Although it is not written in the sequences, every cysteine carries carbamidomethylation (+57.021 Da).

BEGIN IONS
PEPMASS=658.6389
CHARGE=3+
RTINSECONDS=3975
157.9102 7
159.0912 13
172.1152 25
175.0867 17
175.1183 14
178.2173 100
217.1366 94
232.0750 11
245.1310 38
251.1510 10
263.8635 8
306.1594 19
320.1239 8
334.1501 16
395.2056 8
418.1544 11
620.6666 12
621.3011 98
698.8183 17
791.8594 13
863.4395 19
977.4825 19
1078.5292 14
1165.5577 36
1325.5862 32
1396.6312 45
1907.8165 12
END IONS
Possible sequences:
* MLFWACSTNK[GG]PEGYR (very high)
Molecular formula: C87H128N24O25S2
Theoretical neutral mass: 1972.8924 Da
Intensity explained: 67%
Bonds covered: 11 of 14
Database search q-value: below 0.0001
Protein match: FAS-associated factor 2 (FAF2, Q96CS3)
Residues: 206-220
Neutral mass: 1972.895 Da
Order not shown by the fragments: M1-L2, P11-E12, G13-Y14
Annotation:
621.3011	y5
217.1366	a2
1396.6312	y11
245.1310	b2
1165.5577	y9
1325.5862	y10
863.4395	y6
977.4825	y7
698.8183	y11(2+)
1078.5292	y8
175.1183	y1
159.0912	W immonium
791.8594	y12(2+)
418.1544	int. WAC
232.0750	int. AC
395.2056	y3

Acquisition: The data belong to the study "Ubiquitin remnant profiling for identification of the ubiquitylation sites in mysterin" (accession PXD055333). The biological material was derived from Homo sapiens. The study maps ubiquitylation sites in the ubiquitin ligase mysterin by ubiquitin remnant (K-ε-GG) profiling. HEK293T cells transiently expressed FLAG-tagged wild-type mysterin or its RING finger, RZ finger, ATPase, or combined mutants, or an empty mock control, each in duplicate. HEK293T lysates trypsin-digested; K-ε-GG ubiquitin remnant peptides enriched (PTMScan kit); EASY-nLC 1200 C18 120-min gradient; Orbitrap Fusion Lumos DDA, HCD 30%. Sample details: strain: HEK293T; material: cells; genotype: mysterin RING finger and RZ finger mutant (H4014N/H4509A) overexpression; extract: K-ε-GG ubiquitin remnant peptide enrichment. Proteolysis was carried out with trypsin. Instrument used: Orbitrap Fusion Lumos. Fragmentation used: HCD.